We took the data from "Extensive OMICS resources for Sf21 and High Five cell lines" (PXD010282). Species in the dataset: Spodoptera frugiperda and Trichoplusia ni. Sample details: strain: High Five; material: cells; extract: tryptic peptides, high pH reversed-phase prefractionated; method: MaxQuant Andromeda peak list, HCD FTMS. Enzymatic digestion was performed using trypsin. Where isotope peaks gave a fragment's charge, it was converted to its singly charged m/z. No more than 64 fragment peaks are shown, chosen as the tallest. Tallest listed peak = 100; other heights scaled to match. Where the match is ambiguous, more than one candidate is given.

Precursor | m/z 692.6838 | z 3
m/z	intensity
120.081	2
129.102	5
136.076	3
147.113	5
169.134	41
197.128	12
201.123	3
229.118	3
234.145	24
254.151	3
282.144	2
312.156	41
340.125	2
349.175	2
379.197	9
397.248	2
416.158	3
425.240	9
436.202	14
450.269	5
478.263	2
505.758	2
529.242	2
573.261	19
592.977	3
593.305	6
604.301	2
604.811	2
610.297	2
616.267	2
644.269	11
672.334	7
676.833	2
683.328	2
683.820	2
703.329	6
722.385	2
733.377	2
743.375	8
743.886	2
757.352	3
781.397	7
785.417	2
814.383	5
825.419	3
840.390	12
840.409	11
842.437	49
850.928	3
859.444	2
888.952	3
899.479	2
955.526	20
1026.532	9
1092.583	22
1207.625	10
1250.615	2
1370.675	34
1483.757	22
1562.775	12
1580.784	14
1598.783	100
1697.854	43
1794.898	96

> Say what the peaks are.
  147.113 y1 +K
  234.145 y2 +S
  349.175 y3 +D
  436.202 y4 +S
  573.261 y5 +H
  672.334 y6 +V
  785.417 y7 +L
  842.437 y8 +G
  955.526 y9 +L
  1092.583 y10 +H
  1207.625 y11 +D
  604.301 y11(2+)
  1370.675 y12 +Y
  1483.757 y13 +I
  1598.783 y14 +D
  1697.854 y15 +V
  1794.898 y16 +P
  282.144 b3 +(pyro)-QGL
  379.197 b4 +P
  478.263 b5 +V
  129.102 y1-H2O
  825.419 y8-NH3
  676.833 y12-H2O(2+)
  733.377 y13-H2O(2+)
  1580.784 y14-H2O
  840.409 y15-H2O(2+)
  888.952 y16-H2O(2+)
  743.886 b14-NH3(2+)
  254.151 a3
  450.269 a5
  169.134 int PV-CO
  197.128 int PV
  201.123 int DI-CO
  229.118 int DI
  312.156 int PVD
  340.125 int HSD
  416.158 int YDH
  425.240 int LPVD
  529.242 int IYDH
  703.329 int PVDIYD
  136.076 imm Y

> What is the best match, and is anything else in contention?
(pyro)-QGLPVDIYDHLGLVHSDSK (very strong)